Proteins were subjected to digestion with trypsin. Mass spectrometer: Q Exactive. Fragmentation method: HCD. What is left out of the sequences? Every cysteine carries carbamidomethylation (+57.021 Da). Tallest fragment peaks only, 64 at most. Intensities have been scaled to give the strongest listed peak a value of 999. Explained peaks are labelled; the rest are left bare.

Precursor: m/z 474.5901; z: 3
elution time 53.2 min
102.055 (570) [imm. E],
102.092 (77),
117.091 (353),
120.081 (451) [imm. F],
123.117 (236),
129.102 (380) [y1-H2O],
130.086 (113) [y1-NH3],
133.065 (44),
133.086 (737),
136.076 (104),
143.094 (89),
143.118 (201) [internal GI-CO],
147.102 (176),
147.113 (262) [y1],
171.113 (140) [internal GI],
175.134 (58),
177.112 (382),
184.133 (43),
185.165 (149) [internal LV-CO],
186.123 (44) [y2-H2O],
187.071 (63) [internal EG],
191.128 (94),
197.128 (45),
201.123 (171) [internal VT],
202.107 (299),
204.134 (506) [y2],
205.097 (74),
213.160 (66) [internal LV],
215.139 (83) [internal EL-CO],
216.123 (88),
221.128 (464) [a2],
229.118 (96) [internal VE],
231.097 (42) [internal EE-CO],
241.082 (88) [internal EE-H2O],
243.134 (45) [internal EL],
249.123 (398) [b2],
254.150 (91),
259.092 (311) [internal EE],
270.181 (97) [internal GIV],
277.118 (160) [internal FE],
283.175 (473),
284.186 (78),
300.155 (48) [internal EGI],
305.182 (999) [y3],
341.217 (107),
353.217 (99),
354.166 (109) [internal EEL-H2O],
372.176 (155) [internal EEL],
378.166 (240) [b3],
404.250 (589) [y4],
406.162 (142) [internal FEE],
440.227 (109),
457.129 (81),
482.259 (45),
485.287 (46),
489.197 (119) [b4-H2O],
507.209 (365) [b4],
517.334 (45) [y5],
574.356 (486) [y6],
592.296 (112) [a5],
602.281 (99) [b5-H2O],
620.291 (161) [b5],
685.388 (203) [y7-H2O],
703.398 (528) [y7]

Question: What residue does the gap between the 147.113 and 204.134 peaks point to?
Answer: The gap equals 57.021 and corresponds to glycine (G), which has a residue mass of 57.021.

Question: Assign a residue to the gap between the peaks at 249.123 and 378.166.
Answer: The gap comes to 129.043. The residue that fits is glutamate (E), residue mass 129.043.

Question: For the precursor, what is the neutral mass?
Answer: Applying (m/z − 1.00728) × 3 yields 1420.748 Da.

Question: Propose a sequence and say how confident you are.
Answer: TFEELVEGIVTGK, probability 0.99

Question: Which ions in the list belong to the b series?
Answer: b2, b3, b4 and b5.

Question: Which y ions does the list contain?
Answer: y1, y2, y3, y4, y5, y6 and y7.